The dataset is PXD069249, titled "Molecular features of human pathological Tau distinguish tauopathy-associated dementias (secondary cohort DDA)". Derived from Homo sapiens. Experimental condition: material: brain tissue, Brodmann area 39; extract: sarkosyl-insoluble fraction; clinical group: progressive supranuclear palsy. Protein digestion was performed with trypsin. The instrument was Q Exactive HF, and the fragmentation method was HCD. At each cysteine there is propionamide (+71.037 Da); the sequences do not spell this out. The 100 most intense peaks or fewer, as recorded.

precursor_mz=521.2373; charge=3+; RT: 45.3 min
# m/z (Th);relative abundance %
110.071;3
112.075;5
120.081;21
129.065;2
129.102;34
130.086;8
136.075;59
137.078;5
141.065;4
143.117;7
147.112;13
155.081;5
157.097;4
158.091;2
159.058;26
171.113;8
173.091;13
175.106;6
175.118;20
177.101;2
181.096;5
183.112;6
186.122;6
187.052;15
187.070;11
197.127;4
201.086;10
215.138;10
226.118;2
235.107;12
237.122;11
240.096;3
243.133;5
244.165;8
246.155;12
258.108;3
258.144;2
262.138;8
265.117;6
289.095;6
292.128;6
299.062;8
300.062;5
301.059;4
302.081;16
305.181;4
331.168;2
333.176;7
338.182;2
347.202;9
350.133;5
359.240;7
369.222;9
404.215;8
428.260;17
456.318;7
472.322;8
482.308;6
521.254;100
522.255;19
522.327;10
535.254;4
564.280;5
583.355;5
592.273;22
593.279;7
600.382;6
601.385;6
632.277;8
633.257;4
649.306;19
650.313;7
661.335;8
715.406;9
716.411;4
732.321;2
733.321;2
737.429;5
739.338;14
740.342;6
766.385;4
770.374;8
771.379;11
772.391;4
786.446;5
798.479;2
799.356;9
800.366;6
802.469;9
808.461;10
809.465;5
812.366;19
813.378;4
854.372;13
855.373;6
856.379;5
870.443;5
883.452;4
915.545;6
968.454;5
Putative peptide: AETYEGVYQCTAR (secure, 99%)
Mods: only the fixed ones
Elemental formula: C66H100N18O24S
Explained intensity: 21%
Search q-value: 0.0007
Species: Homo sapiens
Stretches of unproven order: A1-E2, T3-E5, G6-V7, Q9-C10
Matched peaks: y1 +R at 175.12 | y2 +A at 246.16 | y3 +T at 347.20 | y5 +QC at 649.31 | y6 +Y at 812.37 | y8 +GV at 968.45 | b2 +AE at 201.09 | y1-NH3 at 158.09 | y5-NH3 at 632.28 | b7-H2O at 732.32 | a2 at 173.09 | internal-YEG at 350.13 | imm(Y) at 136.08 | imm(Y) M+1 at 137.08 | y5 M+1 at 650.31